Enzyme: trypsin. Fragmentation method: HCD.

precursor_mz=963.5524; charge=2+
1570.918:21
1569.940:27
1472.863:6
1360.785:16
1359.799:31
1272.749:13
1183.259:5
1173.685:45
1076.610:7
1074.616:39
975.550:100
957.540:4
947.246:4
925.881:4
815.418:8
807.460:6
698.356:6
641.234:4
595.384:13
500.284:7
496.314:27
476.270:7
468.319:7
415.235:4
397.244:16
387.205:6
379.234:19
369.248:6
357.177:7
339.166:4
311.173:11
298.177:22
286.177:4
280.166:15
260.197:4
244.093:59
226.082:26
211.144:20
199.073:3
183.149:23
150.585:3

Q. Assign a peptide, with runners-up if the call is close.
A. ENIPLSVVVPAFAISELK (confident, 99%)

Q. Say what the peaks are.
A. 183.149 int(IP-CO) | 211.144 int(IP) | 226.082 b2-H2O | 244.093 b2 | 260.197 y2 | 280.166 int(PLS-H2O) | 286.177 int(SVV) | 298.177 int(PLS) | 339.166 b3-H2O | 357.177 b3 | 387.205 int(PAFA) | 397.244 int(PLSV) | 415.235 int(VPAF) | 476.270 y4 | 496.314 int(PLSVV) | 500.284 int(PAFAI) | 595.384 int(PLSVVV) | 807.460 y7 | 957.540 y9-H2O | 975.550 y9 | 1074.616 y10 | 1173.685 y11 | 1272.749 y12 | 1359.799 y13 | 1472.863 y14